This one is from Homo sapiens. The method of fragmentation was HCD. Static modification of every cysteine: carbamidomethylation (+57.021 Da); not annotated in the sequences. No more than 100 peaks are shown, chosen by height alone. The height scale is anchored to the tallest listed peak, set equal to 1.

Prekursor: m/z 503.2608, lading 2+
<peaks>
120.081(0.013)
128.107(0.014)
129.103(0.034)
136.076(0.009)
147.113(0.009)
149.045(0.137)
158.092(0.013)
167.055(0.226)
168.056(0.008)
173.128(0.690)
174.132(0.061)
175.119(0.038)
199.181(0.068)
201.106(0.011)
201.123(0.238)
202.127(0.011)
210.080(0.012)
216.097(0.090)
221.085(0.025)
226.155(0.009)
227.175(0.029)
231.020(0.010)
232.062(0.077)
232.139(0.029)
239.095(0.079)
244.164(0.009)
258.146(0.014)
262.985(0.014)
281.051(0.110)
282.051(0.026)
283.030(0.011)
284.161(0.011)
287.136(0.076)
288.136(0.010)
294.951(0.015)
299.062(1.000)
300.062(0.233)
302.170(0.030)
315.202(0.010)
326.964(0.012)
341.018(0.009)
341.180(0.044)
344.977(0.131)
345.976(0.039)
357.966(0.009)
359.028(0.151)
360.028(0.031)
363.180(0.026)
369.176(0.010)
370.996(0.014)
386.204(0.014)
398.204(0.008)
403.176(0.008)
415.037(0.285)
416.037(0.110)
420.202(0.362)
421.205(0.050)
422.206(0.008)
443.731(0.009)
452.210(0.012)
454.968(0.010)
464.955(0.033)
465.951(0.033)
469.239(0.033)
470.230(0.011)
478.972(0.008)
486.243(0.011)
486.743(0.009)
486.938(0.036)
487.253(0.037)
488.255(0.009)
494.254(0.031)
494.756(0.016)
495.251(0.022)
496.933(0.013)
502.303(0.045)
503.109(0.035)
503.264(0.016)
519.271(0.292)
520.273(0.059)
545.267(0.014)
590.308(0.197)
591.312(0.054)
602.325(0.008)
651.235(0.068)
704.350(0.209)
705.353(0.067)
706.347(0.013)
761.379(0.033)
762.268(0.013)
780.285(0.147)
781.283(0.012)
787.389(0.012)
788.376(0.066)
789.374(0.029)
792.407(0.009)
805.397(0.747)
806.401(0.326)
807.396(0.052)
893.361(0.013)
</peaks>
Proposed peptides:
1. TVTNAVGMGR (confidence 99%)
Formula: C40H72N14O14S
Precursor error: -0.3 ppm
Explained intensity: 52%
Observed mass: 1004.507 Da
Ions assigned: 158.092 y1-NH3+, 173.128 a2+, 174.132 a2+ isotope, 175.119 y1+, 201.123 b2+, 202.127 b2+ isotope, 216.097 int TN, 232.139 y2+, 284.161 b3-H2O+, 287.136 int TNA, 288.136 int VGM, 302.170 b3+, 363.180 y3+, 386.204 int VTNA, 398.204 b4-H2O+, 403.176 y4-NH3+, 420.202 y4+, 421.205 y4+ isotope, 422.206 y4+ 2nd isotope, 443.731 y9-H2O++, 469.239 b5-H2O+, 487.253 b5+, 488.255 b5+ isotope, 494.254 precursor-H2O++, 494.756 precursor-H2O++ isotope, 503.264 precursor++, 519.271 y5+, 520.273 y5+ isotope, 590.308 y6+, 591.312 y6+ isotope, 704.350 y7+, 705.353 y7+ isotope, 787.389 y8-H2O+, 788.376 y8-NH3+, 789.374 y8-NH3+ isotope, 805.397 y8+, 806.401 y8+ isotope